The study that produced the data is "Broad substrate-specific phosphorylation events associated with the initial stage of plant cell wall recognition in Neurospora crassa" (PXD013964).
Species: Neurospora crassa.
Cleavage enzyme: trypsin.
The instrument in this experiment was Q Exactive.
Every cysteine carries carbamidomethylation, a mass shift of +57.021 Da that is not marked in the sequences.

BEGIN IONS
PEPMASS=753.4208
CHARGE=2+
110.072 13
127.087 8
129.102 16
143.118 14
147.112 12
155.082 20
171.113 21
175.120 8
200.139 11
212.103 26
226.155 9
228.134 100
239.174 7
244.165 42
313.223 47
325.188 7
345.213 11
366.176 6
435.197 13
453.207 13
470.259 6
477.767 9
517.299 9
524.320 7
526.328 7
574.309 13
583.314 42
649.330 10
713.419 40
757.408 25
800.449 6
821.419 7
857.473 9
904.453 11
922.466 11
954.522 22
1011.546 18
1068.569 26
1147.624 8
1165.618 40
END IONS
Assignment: LGGLPGGPGSPVTATPK
Match confidence: 0.99
Next best: n/a
Modifications: none
Molecular formula: C67H112N18O21
Theoretical neutral mass: 1504.8249 Da
Share of listed intensity explained: 76%
Bond coverage: 13 of 16
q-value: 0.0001
Protein's organism: Neurospora crassa
Stretches of unproven order: L1-G2, P11-V12, T13-A14
Annotated peaks: 228.134 [b(3)]; 244.165 [y(2)]; 583.314 [y(13)(2+)]; 1165.618 [y(13)]; 713.419 [y(7)]; 212.103 [int PGG]; 1068.569 [y(12)]; 954.522 [y(10)]; 171.113 [b(2)]; 155.082 [int PG]; 1011.546 [y(11)]; 129.102 [y(1)-18]; 143.118 [a(2)]; 453.207 [int PGGPGS]; 574.309 [y(13)-18(2+)]; 147.112 [y(1)]; 200.139 [a(3)]; 345.213 [y(3)]; 477.767 [y(10)(2+)]; 857.473 [y(9)]; 226.155 [y(2)-18]; 517.299 [y(5)]; 127.087 [int PG-28]; 325.188 [int GGLP]; 366.176 [int PGGPG]; 470.259 [int PVTAT]; 800.449 [y(8)]